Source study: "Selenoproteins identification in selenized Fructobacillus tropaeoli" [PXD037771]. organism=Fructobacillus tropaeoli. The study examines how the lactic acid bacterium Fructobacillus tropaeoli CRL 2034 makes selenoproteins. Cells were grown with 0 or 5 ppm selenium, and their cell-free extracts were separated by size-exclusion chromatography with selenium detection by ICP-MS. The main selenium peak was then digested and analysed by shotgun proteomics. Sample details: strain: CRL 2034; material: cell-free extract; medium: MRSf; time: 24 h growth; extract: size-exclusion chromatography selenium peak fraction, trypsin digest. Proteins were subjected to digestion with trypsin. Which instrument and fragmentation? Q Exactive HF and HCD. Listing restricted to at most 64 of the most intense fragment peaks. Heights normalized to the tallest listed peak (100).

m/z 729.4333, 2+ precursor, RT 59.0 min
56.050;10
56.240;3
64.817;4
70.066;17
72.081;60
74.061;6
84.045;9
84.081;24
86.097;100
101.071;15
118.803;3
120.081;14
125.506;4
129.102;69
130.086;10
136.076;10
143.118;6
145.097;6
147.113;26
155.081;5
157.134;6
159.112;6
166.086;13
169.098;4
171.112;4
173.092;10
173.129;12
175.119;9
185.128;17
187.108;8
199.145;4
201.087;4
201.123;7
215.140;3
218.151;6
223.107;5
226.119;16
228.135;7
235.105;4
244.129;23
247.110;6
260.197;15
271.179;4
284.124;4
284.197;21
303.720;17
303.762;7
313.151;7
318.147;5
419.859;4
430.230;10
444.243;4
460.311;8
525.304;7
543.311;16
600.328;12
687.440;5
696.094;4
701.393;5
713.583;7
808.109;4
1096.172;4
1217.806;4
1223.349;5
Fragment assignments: Imm-V = 72.081 | Imm-E-18 = 84.045 | Imm-K-17 = 84.081 | Imm-L/I = 86.097 | Imm-Q = 101.071 | y1-18 = 129.102 | y1-17 = 130.086 | y1 = 147.113 | a2 = 159.112 | b2-18 = 169.098 | b2 = 187.108 | y2 = 260.197 | b3-18 = 284.124 | b4 = 430.230 | internal-SDKI = 444.243 | y4 = 460.311 | b5-18 = 525.304 | b5 = 543.311 | y6 = 687.440
Call: VSDKIEVVQSLLK, probability 0.99
Calculated monoisotopic mass: 1456.8501 Da
Error: +1.3 ppm
Explained intensity: 53%
Backbone bonds with an ion: 7 of 12
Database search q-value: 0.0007
Protein's organism: Fructobacillus tropaeoli
Observed mass: 1456.852 Da
Order not shown by the fragments: V1-S2, D3-K4, E6-V7, V8-Q9, S10-L11